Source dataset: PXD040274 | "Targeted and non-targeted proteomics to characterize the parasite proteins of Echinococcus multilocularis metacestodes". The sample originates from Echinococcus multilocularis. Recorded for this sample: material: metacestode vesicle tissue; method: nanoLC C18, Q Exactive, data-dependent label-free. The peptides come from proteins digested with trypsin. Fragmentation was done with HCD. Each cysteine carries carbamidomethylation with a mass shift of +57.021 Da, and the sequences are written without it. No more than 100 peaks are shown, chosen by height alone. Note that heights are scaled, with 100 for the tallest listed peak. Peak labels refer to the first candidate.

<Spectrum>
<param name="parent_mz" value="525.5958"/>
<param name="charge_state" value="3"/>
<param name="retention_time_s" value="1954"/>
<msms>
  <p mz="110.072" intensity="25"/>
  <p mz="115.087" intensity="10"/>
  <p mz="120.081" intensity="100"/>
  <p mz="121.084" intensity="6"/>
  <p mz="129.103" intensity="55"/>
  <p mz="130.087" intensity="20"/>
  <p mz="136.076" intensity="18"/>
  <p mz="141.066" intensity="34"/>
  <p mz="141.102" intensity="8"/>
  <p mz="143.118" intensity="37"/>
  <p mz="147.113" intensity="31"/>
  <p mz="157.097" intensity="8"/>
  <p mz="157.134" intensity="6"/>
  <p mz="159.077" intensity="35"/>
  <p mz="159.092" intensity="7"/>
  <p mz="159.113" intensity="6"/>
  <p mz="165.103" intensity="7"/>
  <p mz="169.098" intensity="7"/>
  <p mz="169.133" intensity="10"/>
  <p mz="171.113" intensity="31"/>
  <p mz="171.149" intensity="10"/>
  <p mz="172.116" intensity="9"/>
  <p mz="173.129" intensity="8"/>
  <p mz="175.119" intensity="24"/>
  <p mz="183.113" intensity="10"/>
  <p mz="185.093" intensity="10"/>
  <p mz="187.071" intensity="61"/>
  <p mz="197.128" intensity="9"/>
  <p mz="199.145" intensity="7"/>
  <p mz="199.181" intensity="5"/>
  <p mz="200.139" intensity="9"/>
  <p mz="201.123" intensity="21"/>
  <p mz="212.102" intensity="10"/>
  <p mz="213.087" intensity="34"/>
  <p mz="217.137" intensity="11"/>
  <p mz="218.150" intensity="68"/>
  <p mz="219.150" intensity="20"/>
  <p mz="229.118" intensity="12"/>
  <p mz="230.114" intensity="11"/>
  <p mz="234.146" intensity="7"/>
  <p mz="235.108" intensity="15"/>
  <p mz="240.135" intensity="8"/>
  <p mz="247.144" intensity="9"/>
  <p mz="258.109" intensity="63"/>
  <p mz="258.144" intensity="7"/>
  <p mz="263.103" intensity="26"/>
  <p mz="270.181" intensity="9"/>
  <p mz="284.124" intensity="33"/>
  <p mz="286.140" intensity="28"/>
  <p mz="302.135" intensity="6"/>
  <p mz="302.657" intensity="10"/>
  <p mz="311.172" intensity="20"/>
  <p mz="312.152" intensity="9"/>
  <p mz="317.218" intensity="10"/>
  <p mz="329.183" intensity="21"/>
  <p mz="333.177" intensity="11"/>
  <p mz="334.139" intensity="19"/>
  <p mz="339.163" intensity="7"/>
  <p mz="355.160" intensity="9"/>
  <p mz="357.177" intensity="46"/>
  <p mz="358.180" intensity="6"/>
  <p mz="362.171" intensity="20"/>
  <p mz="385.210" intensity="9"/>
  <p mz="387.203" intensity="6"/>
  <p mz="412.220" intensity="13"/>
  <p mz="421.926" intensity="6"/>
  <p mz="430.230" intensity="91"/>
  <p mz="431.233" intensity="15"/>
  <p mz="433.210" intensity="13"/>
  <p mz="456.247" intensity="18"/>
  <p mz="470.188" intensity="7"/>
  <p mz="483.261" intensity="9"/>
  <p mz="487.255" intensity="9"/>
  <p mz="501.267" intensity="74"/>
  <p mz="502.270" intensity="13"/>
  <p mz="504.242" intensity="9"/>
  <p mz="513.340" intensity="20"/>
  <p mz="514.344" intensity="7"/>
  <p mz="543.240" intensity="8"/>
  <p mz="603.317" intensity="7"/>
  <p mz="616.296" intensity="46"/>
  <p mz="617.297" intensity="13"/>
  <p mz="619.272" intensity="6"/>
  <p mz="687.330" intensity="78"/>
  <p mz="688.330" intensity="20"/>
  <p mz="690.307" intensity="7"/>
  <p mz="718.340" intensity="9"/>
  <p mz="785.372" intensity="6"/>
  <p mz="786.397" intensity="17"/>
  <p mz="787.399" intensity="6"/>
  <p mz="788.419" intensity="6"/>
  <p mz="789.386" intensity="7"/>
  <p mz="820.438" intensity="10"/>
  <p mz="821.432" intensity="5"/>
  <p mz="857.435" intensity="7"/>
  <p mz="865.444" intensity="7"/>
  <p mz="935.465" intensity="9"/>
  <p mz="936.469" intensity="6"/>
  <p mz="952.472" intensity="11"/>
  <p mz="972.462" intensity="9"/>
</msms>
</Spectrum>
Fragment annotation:
* 120.081 = imm F
* 121.084 = imm F 13C
* 129.103 = y1-H2O
* 130.087 = y1-NH3
* 141.102 = internal AP-CO
* 143.118 = internal AV-CO
* 147.113 = y1
* 159.077 = a2
* 169.098 = internal AP
* 171.113 = internal AV
* 171.149 = internal VV-CO
* 172.116 = internal AV 13C
* 185.093 = internal PD-CO
* 187.071 = b2
* 199.145 = internal VV
* 200.139 = y2-H2O
* 201.123 = y2-NH3
* 213.087 = internal PD
* 218.150 = y2
* 219.150 = internal VF-CO
* 230.114 = a3
* 235.108 = internal FD-CO
* 247.144 = internal VF
* 258.109 = b3
* 263.103 = internal FD
* 270.181 = internal AVV
* 284.124 = internal DAP
* 286.140 = internal DAV
* 329.183 = a4
* 333.177 = y3
* 334.139 = internal FDA
* 339.163 = b4-H2O
* 355.160 = internal ADAP
* 357.177 = b4
* 358.180 = b4 13C
* 362.171 = internal VFD
* 385.210 = internal DAVV
* 412.220 = y4-H2O
* 430.230 = y4
* 431.233 = y4 13C
* 433.210 = internal VFDA
* 456.247 = b5
* 483.261 = y5-H2O
* 501.267 = y5
* 502.270 = y5 13C
* 603.317 = b6
* 616.296 = y6
* 617.297 = y6 13C
* 687.330 = y7
* 688.330 = y7 13C
* 718.340 = b7
* 786.397 = y8
* 787.399 = y8 13C
* 789.386 = b8
* 857.435 = y9
* 972.462 = y10
Sequence: ADAVVFDAVADAPDAK
Conf.: very high, 99%
Mods: none; Formula: C69H107N17O25; Calculated mass: 1573.7624 Da; Error: +2.0 ppm; Intensity explained: 76%; Bonds covered: 14 of 15; Protein: Elongation factor 1 beta (EmuJ_000954000, A0A068YBB9); Residues: 33-48; Observed mass: 1573.766 Da; Order taken from the database: A1-D2
Probably mixed in: LDFCPVGLK (2+, m/z 524.78): b2 229.118, y3 317.218, y5 513.340, y7 820.438, y8 935.465